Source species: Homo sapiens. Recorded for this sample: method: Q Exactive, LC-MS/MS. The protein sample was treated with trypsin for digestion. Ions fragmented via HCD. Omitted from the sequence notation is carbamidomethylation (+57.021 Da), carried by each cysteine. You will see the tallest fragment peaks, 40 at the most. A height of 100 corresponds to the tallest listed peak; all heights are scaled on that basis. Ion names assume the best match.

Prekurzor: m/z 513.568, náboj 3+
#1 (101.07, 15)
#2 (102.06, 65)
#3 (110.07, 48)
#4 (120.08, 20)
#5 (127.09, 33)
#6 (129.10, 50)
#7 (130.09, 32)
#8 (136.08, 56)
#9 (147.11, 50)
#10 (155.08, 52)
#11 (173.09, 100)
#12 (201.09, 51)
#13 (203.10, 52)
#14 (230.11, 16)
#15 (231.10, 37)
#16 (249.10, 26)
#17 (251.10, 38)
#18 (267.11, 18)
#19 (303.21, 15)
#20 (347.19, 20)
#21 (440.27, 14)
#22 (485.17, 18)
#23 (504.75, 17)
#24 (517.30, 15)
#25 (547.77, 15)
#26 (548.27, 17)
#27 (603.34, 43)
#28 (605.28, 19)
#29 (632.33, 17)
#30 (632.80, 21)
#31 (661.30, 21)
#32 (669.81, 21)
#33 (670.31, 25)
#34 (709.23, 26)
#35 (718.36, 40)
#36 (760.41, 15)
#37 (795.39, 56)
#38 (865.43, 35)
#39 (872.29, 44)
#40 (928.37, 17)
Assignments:
147.11  y1
303.21  y2
440.27  y3
603.34  y4
718.36  y5
865.43  y6
547.77  y8(2+)
605.28  y9(2+)
669.81  y10(2+)
201.09  b2
129.10  y1-H2O
130.09  y1-NH3
661.30  y10-NH3(2+)
173.09  a2
230.11  internal TQ
101.07  immonium Q
102.06  immonium E
110.07  immonium H
120.08  immonium F
136.08  immonium Y
548.27  y8(2+) iso1
670.31  y10(2+) iso1
Possible peptides:
1. AEEDTQFN(deam)YHRK	99%
Mods: deamidation on N8; Elemental formula: C66H95N19O24; Calculated monoisotopic mass: 1537.6797 Da; Share of listed intensity explained: 60%; Taxon: Homo sapiens; Precursor neutral mass: 1537.682 Da; Stretches of unproven order: A1-E2, T5-Q6